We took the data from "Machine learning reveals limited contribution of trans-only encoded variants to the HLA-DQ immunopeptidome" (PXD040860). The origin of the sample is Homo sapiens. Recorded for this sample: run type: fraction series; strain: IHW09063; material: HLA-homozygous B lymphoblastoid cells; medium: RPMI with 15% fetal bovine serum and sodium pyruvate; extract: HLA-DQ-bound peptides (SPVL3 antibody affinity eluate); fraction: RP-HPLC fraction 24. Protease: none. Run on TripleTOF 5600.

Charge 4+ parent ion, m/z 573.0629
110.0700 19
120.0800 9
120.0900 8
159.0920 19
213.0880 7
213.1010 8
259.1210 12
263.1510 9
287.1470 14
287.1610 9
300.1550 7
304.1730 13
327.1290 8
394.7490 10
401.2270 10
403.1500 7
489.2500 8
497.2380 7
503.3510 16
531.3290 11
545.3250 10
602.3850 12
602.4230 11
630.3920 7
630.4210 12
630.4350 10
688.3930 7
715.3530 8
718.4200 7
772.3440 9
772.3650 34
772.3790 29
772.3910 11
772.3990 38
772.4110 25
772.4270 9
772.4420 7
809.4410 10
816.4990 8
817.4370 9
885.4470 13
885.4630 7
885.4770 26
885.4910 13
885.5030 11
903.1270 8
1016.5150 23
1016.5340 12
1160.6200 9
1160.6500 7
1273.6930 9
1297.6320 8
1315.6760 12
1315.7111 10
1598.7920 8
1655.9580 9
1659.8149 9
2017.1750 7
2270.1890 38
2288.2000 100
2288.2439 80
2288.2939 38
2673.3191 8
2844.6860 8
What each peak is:
m/z 772.3790: y8
m/z 1016.5150: y10
m/z 159.0920: W immonium
m/z 110.0700: H immonium
m/z 503.3510: a4
m/z 287.1470: b2-NH3
m/z 304.1730: b2
m/z 1315.6760: y13
m/z 630.4210: b5
m/z 531.3290: b4
m/z 1160.6200: b10
m/z 120.0800: F immonium
m/z 1273.6930: b11
m/z 1659.8149: y16
m/z 213.1010: y2
m/z 1297.6320: y13-H2O
m/z 816.4990: b6
m/z 715.3530: y7
m/z 300.1550: int(ADI)
m/z 885.4630: y9
Leading candidate: FRKVVWGTADIMIGFARGAHG - 0.99
Elemental formula: C105H161N31O25S
Error: +9.8 ppm
Matched intensity: 26%
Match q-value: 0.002
Protein: Matrilysin (MMP7, P09237)
Organism: Homo sapiens